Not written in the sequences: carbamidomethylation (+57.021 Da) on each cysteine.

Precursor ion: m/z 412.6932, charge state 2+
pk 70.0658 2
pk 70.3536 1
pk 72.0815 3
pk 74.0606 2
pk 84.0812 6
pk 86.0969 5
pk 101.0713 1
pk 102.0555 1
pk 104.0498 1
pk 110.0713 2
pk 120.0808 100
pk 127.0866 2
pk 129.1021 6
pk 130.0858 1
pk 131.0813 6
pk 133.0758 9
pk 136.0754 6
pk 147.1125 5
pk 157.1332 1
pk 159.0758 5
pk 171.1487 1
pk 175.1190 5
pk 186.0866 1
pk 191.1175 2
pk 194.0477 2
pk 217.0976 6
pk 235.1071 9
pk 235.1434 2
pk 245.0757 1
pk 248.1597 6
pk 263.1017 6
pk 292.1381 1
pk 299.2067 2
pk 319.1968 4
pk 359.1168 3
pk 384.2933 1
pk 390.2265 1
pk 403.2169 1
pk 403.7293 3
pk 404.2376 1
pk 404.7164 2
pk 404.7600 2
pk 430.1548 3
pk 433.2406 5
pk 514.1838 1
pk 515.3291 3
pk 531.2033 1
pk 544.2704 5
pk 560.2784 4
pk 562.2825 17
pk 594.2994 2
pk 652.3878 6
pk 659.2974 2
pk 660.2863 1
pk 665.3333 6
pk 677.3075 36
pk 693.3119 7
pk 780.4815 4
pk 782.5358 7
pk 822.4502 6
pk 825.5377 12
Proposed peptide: FDENATK [almost certain, 99%]
Formula: C35H53N9O14
Share of listed intensity explained: 62%
Bonds covered: 6 of 6
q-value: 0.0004
From protein: Glucans biosynthesis protein G (opgG, Q9HUA5)
Observed mass: 823.372 Da
Residues the ladder does not order: none
Fragment annotation:
pk 70.0658 2 "unassigned"
pk 70.3536 1 "unassigned"
pk 72.0815 3 "unassigned"
pk 74.0606 2 "Imm-T"
pk 84.0812 6 "Imm-K-NH3"
pk 86.0969 5 "unassigned"
pk 101.0713 1 "unassigned"
pk 102.0555 1 "Imm-E"
pk 104.0498 1 "unassigned"
pk 110.0713 2 "unassigned"
pk 120.0808 100 "Imm-F"
pk 127.0866 2 "unassigned"
pk 129.1021 6 "y1-H2O+"
pk 130.0858 1 "y1-NH3+"
pk 131.0813 6 "unassigned"
pk 133.0758 9 "unassigned"
pk 136.0754 6 "unassigned"
pk 147.1125 5 "y1+"
pk 157.1332 1 "unassigned"
pk 159.0758 5 "unassigned"
pk 171.1487 1 "unassigned"
pk 175.1190 5 "unassigned"
pk 186.0866 1 "int NA"
pk 191.1175 2 "unassigned"
pk 194.0477 2 "unassigned"
pk 217.0976 6 "unassigned"
pk 235.1071 9 "a2+"
pk 235.1434 2 "unassigned"
pk 245.0757 1 "int DE"
pk 248.1597 6 "y2+"
pk 263.1017 6 "b2+"
pk 292.1381 1 "unassigned"
pk 299.2067 2 "unassigned"
pk 319.1968 4 "y3+"
pk 359.1168 3 "int DEN"
pk 384.2933 1 "unassigned"
pk 390.2265 1 "unassigned"
pk 403.2169 1 "unassigned"
pk 403.7293 3 "unassigned"
pk 404.2376 1 "unassigned"
pk 404.7164 2 "unassigned"
pk 404.7600 2 "unassigned"
pk 430.1548 3 "int DENA"
pk 433.2406 5 "y4+"
pk 514.1838 1 "unassigned"
pk 515.3291 3 "unassigned"
pk 531.2033 1 "unassigned"
pk 544.2704 5 "y5-H2O+"
pk 560.2784 4 "unassigned"
pk 562.2825 17 "y5+"
pk 594.2994 2 "unassigned"
pk 652.3878 6 "unassigned"
pk 659.2974 2 "y6-H2O+"
pk 660.2863 1 "y6-NH3+"
pk 665.3333 6 "unassigned"
pk 677.3075 36 "y6+"
pk 693.3119 7 "unassigned"
pk 780.4815 4 "unassigned"
pk 782.5358 7 "unassigned"
pk 822.4502 6 "unassigned"
pk 825.5377 12 "unassigned"

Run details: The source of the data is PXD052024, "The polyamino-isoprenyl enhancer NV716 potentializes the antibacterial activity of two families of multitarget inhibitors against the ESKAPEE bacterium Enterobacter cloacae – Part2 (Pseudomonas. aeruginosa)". Material from Pseudomonas aeruginosa BWHPSA046 was analysed. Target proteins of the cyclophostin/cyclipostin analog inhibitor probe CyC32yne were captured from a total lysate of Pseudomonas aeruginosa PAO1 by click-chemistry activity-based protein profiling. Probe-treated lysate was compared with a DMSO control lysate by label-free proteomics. For digestion, trypsin was used. Acquired on Q Exactive Plus. The software merged each recognised isotope cluster into one peak at charge 1.